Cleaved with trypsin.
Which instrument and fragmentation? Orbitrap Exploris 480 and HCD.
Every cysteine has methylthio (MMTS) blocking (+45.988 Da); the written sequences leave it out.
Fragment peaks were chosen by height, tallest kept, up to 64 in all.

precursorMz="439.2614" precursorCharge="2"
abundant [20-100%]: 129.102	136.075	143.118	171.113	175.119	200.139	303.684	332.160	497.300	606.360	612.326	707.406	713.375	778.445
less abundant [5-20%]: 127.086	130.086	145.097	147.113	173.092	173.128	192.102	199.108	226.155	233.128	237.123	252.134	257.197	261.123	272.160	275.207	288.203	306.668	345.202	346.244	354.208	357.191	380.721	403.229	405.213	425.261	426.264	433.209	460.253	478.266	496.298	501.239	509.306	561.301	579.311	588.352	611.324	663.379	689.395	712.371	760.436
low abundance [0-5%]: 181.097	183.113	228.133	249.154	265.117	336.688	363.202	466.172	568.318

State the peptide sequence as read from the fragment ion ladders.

Precursor m/z 439.2614, charge 2+, neutral mass 876.508 Da.

Beginning at water plus a proton (19.018), read the y ions from the C-terminus:
y1 147.113: +128.095 = K
y2 275.207: +128.094 = K
y3 346.244: +71.037 = A
y4 509.306: +163.062 = Y
y5 606.360: +97.054 = P
y6 707.406: +101.046 = T
y7 778.445: +71.039 = A
MH+ exceeds the last y ion by 99.07, corresponding to V

b series, read from the N-terminus, starting from a proton (1.007):
b2 171.113: +170.106 = a gap that may be A + V, or G + L/I (this step gives no order)
b3 272.160: +101.047 = T

Sequence matched: VATPYAKK (theoretical mass 876.507 Da).

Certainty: 0.99
Fragment assignments: 171.113 -> b2+; 136.075 -> imm Y; 606.360 -> y5+; 143.118 -> a2+; 129.102 -> y1-H2O+; 707.406 -> y6+; 778.445 -> y7+; 200.139 -> internal AK; 303.684 -> y5++; 332.160 -> internal PYA; 275.207 -> y2+; 346.244 -> y3+; 261.123 -> internal PY; 509.306 -> y4+; 345.202 -> y6-H2O++; 460.253 -> internal PYAK; 147.113 -> y1+; 173.092 -> internal AT; 272.160 -> b3+; 354.208 -> y6++; 233.128 -> internal PY-CO; 433.209 -> internal ATPY; 380.721 -> y7-H2O++; 760.436 -> y7-H2O+; 130.086 -> y1-NH3+; 257.197 -> y2-H2O+; 689.395 -> y6-H2O+; 199.108 -> internal TP; 145.097 -> internal AT-CO; 363.202 -> internal YAK; 181.097 -> internal TP-H2O